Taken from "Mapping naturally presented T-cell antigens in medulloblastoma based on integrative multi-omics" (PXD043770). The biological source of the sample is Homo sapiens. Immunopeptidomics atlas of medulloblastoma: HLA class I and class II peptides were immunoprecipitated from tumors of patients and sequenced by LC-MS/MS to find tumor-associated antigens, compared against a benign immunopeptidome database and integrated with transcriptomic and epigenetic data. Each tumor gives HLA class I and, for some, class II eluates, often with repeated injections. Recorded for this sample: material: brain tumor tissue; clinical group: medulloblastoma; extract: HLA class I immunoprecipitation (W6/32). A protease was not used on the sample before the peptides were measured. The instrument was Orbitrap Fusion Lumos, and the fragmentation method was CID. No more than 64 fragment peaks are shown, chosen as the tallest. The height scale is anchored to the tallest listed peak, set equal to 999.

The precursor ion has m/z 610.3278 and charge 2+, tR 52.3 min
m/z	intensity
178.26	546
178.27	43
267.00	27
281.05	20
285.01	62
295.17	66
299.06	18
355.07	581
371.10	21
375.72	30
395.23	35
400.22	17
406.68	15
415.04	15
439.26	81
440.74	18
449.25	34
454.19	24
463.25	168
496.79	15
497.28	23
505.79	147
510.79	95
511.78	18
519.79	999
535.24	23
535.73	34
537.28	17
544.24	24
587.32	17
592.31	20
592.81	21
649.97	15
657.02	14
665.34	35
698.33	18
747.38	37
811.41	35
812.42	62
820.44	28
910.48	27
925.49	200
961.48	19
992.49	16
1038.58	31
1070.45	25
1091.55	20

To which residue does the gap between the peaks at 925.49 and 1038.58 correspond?
For a gap of 113.09, the match is leucine or isoleucine (L/I), with residue mass 113.08.

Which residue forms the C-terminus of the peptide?
Tyrosine (Y).

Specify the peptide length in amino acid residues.
10 residues.

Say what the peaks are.
y2 = 295.17, b4 = 400.22, b8(2+) = 463.25, b9-H2O(2+) = 510.79, b9(2+) = 519.79, b5 = 537.28, b6 = 665.34, y6 = 820.44, b8 = 925.49, y8 = 992.49, b9 = 1038.58, y9 = 1091.55

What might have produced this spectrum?
KVGDHQFLLY, very high

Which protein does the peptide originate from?
Uncharacterized protein KIAA2013 (KIAA2013, Q8IYS2), residues 238 to 247.

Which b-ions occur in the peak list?
b4, b5, b6, b8 and b9.